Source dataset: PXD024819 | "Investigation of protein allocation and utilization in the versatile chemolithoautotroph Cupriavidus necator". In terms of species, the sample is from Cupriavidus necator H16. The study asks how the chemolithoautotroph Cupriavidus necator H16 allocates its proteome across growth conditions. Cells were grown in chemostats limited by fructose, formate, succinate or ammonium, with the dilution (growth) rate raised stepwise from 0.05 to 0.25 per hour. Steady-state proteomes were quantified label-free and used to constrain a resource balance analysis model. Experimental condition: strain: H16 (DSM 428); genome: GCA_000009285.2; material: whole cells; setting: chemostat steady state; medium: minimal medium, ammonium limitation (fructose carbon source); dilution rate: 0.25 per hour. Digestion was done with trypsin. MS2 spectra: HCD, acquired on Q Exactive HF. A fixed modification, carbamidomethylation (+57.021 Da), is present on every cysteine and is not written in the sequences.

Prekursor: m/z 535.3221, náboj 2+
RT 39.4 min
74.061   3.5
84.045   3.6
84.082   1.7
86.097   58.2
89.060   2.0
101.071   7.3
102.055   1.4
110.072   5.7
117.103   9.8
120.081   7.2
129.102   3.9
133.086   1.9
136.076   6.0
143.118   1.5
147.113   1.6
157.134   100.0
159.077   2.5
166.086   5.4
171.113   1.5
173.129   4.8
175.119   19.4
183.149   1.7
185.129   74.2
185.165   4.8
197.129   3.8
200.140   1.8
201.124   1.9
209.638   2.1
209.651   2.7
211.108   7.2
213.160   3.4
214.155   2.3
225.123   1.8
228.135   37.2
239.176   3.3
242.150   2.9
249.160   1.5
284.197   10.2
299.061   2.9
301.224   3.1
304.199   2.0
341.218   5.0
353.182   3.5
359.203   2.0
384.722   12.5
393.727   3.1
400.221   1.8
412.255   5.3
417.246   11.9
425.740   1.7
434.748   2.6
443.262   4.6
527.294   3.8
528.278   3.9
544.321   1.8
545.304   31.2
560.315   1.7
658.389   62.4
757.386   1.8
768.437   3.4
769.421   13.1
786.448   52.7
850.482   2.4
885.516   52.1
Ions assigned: y_1+ +R (175.119), y_3+ +LE (417.246), y_4+ +Q (545.304), y_5+ +I (658.389), y_6+ +Q (786.448), y_6++ (393.727), y_7+ +V (885.516), y_7++ (443.262), b_2+ +AI (185.129), b_3+ +V (284.197), b_4+ +Q (412.255), y_3-NH3+ (400.221), y_4-H2O+ (527.294), y_4-NH3+ (528.278), y_6-H2O+ (768.437), y_6-NH3+ (769.421), y_6-H2O++ (384.722), y_7-NH3++ (434.748), a_2+ (157.134), int. IV-CO (185.165), int. VQ-CO (200.140), int. IV (213.160), int. QI-CO (214.155), int. VQ (228.135), int. QI (242.150), int. IVQ (341.218), Imm-E-H2O (84.045), Imm-L/I (86.097), Imm-Q (101.071), Imm-E (102.055)
Suggested sequence: AIVQIQLER (0.99)
Modified residues: none
Formula: C47H84N14O14
Calculated mass: 1068.6291 Da
From protein: ATP-dependent Clp protease ATP-binding subunit (clpC2, Q0K1F3)
Location: 805-813
Order not shown by the fragments: A1-I2, L7-E8